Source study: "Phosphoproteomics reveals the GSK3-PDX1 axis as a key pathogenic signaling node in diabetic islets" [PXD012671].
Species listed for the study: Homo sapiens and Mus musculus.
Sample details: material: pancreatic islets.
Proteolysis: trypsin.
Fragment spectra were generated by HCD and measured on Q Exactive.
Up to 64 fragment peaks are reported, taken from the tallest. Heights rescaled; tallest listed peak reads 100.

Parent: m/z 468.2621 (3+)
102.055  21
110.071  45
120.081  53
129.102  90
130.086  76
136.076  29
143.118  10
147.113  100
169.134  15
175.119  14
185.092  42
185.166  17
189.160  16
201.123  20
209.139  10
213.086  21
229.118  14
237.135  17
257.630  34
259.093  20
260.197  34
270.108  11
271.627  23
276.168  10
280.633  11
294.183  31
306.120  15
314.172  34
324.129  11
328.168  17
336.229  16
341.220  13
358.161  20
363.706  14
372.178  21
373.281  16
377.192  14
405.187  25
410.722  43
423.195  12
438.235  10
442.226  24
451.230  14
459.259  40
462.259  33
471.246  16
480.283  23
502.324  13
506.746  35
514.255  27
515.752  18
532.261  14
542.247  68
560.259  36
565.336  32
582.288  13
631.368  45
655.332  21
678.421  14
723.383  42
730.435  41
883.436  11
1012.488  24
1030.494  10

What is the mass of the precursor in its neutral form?
(m/z − 1.00728) × 3 = 1401.764 Da.

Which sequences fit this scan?
1. EGHVHIVEELLK | high, 99%

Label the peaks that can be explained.
ion	m/z
y1	147.113
y2	260.197
y3	373.281
y4	502.324
y5	631.368
y6	730.435
b3	324.129
b4	423.195
b5	560.259
b5++	280.633
b8++	451.230
b9	1030.494
b9++	515.752
y1-H2O	129.102
y1-NH3	130.086
b3-H2O	306.120
b4-H2O	405.187
b5-H2O	542.247
b5-H2O++	271.627
b6-H2O	655.332
b6-H2O++	328.168
b8-H2O	883.436
b8-H2O++	442.226
b9-H2O	1012.488
b9-H2O++	506.746
a1	102.055
a5	532.261
precursor-H2O+++	462.259
internal-VE-CO	201.123
internal-HV-CO	209.139
internal-VE	229.118
internal-HV	237.135
internal-EE	259.093
internal-VEE	358.161
internal-EEL	372.178
internal-IVEE	471.246
immonium H	110.071